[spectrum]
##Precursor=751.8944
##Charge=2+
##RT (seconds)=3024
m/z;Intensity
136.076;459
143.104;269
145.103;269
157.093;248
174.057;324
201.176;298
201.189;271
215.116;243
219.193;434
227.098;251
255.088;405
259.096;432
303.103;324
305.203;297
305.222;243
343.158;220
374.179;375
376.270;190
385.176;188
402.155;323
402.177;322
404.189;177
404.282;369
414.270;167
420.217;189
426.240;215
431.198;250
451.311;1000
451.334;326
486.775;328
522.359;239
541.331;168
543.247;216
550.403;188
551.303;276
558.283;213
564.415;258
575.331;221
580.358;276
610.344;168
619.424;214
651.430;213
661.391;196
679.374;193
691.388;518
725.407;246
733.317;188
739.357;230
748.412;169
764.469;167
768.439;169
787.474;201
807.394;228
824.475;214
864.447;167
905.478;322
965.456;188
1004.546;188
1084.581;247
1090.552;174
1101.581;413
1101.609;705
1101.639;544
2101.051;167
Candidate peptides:
1. (ac)-MEVPVVDFQQLR (confidence 0.99)
Chemical formula: C67H107N17O20S
Monoisotopic mass: 1501.7599 Da
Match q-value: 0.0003
Observed mass: 1501.774 Da
Residues the ladder does not order: V6-D7, F8-R12
Assigned peaks: 174.057 b1, 303.103 b2, 374.179 a3, 404.189 internal FQQ, 551.303 y9++, 691.388 y5, 905.478 y7, 1004.546 y8, 1084.581 y9-NH3, 1101.609 y9

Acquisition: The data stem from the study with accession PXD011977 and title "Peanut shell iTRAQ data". Species of origin: Arachis hypogaea. Conditions of this sample: run type: fraction series; material: shell; extract: high-pH reversed-phase peptide fraction; itraq channels: mixed treatment conditions. For digestion, trypsin was used. MS instrument: TripleTOF 5600.